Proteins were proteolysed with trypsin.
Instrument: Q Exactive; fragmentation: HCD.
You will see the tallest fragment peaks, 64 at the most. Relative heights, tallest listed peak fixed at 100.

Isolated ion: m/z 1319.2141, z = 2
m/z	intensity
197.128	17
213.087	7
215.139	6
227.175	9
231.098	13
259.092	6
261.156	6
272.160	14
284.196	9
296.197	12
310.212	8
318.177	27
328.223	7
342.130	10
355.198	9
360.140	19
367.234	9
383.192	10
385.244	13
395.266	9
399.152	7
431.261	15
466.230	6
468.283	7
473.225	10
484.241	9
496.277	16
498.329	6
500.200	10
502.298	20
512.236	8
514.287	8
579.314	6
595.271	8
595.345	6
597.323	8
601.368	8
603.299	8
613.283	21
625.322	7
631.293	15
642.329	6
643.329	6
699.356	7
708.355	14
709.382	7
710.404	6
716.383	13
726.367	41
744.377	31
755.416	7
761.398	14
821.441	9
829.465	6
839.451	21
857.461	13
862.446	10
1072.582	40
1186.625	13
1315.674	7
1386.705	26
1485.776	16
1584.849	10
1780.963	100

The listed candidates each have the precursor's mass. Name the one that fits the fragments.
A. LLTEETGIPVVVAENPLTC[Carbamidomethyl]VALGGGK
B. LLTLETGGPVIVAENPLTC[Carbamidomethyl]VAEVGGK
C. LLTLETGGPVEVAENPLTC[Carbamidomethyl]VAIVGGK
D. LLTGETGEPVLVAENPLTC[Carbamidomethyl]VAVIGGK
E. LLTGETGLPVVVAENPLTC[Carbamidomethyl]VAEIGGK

A, i.e. LLTEETGIPVVVAENPLTC[Carbamidomethyl]VALGGGK. Count of matched b and y ions: 18 for A, 3 for B, 3 for C, 5 for D and 5 for E.

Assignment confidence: 95%
Ions assigned: 197.128 int PV | 213.087 int TE-H2O | 215.139 int LT | 227.175 b2 | 231.098 int TE | 259.092 int EE | 261.156 y3 | 272.160 int TGI | 284.196 int VAL | 296.197 int PVV | 310.212 b3-H2O | 318.177 y4 | 328.223 b3 | 342.130 int TEE-H2O | 360.140 int TEE | 367.234 int GIPV | 395.266 int PVVV | 431.261 y5 | 473.225 int LTEE | 502.298 y6 | 595.345 int PVVVAE | 601.368 y7 | 642.329 int PLTC[Carbamidomethyl]VA | 716.383 a7 | 726.367 b7-H2O | 744.377 b7 | 761.398 y8 | 829.465 a8 | 839.451 b8-H2O | 857.461 b8 | 862.446 y9 | 1072.582 y11 | 1186.625 y12 | 1315.674 y13 | 1386.705 y14 | 1485.776 y15 | 1584.849 y16 | 1780.963 y18